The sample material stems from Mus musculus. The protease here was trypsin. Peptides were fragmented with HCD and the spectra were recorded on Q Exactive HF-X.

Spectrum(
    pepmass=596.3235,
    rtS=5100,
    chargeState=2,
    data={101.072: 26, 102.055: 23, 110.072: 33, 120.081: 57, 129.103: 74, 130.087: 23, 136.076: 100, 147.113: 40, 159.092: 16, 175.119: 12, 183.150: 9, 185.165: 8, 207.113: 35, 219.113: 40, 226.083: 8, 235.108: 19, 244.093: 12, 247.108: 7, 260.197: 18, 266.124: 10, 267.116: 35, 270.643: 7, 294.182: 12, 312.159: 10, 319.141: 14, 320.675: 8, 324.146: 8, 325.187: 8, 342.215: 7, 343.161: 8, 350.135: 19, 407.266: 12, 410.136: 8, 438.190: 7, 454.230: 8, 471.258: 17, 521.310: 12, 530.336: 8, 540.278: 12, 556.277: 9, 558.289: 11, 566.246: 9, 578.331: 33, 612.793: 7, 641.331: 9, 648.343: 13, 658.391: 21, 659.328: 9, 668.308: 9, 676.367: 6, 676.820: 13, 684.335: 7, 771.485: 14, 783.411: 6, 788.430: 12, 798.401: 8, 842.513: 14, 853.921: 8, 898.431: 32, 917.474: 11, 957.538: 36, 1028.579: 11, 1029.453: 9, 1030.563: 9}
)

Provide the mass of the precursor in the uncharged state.
M = (m/z − 1.00728) × 2 = 1190.632 Da.

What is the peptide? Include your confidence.
YADALQEIIR
Certainty: firm, 99%
Also possible: none close

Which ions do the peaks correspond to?
101.072 is imm. Q; 102.055 is imm. E; 136.076 is imm. Y; 175.119 is y1; 207.113 is a2; 235.108 is b2; 350.135 is b3; 530.336 is y4; 658.391 is y5; 771.485 is y6; 842.513 is y7; 957.538 is y8; 1028.579 is y9

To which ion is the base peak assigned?
It is imm. Y at m/z 136.076: the immonium ion of tyrosine.

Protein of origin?
Sulfide:quinone oxidoreductase, mitochondrial (Sqor, Q9R112), residues 242 to 251.

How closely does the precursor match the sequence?
The mass error is +2.4 ppm, as the calculated m/z is 596.3220.